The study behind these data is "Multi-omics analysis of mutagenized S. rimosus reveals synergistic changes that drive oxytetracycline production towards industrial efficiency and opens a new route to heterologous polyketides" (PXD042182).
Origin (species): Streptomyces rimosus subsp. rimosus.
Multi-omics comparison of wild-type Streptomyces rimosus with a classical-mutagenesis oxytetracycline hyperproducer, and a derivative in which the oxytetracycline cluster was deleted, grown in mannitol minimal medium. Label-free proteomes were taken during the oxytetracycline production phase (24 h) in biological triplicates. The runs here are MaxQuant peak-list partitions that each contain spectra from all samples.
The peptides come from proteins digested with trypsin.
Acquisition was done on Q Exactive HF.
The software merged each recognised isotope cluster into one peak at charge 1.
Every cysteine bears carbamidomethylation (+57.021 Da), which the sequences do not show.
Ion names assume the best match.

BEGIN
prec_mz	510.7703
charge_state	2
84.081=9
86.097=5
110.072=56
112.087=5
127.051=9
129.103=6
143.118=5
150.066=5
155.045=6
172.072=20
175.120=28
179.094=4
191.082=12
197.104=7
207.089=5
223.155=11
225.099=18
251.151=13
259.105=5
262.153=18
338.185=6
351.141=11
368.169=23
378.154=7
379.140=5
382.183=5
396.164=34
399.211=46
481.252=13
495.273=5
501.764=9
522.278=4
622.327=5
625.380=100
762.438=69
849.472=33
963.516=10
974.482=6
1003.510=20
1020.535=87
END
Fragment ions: y1 +R = 175.12, y2 +S = 262.15, y3 +H = 399.21, y5 +IL = 625.38, y6 +H = 762.44, y7 +S = 849.47, y8 +N = 963.52, b2 +GN = 172.07, b3 +S = 259.11, b4 +H = 396.16, b6 +IL = 622.33, y3-NH3 = 382.18, y4-NH3 = 495.27, b2-NH3 = 155.05, b4-H2O = 378.15, b4-NH3 = 379.14, a4 = 368.17, prec-H2O²⁺ = 501.76, prec = 1020.54, internal SH-CO = 197.10, internal SH-H2O = 207.09, internal HI-CO = 223.16, internal SH = 225.10, internal HI = 251.15, internal SHI = 338.19, imm(L/I) = 86.10, imm(H) = 110.07, imm(R-NH3) = 112.09
Interpretation: GNSHILHSR
Confidence in the match: high, 99%
Competing matches: nothing close
Modifications: none; Molecular formula: C42H69N17O13; Calculated monoisotopic mass: 1019.5261 Da; Intensity explained: 86%; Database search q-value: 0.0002; Protein match: Choline oxidase (codA, A0ABY3YZV9); Protein positions: 71-79; Residues the ladder does not order: none